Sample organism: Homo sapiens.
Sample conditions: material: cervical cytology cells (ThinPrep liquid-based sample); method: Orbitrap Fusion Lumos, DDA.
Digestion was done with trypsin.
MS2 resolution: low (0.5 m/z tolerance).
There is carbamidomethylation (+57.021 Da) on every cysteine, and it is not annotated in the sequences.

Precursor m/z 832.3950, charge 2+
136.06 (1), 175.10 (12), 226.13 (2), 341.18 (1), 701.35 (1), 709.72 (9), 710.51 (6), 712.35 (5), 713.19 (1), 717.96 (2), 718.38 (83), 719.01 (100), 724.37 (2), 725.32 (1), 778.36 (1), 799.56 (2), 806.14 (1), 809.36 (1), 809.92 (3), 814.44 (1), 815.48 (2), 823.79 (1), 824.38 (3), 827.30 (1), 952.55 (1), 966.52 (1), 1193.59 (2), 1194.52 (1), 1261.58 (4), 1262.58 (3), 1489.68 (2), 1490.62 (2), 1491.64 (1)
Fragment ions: {"175.10": "y1+", "712.35": "y5+", "827.30": "y6+", "718.38": "y12++", "952.55": "b9+", "1489.68": "b13+", "709.72": "y12-H2O++ or y12-NH3++", "824.38": "precursor-NH3++", "136.06": "Imm-Y", "713.19": "y5+ isotope", "1490.62": "b13+ isotope"}
Proposed sequence: LDPQGAVRDCVYDR - 90%
PTMs: only the fixed ones; Chemical formula: C69H110N22O24S; Error: -1.8 ppm; Bond coverage: 4 of 13; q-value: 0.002; Protein match: IgGFc-binding protein (FCGBP, Q9Y6R7); Protein positions: 1082-1095; Taxon: Homo sapiens; Observed mass: 1662.775 Da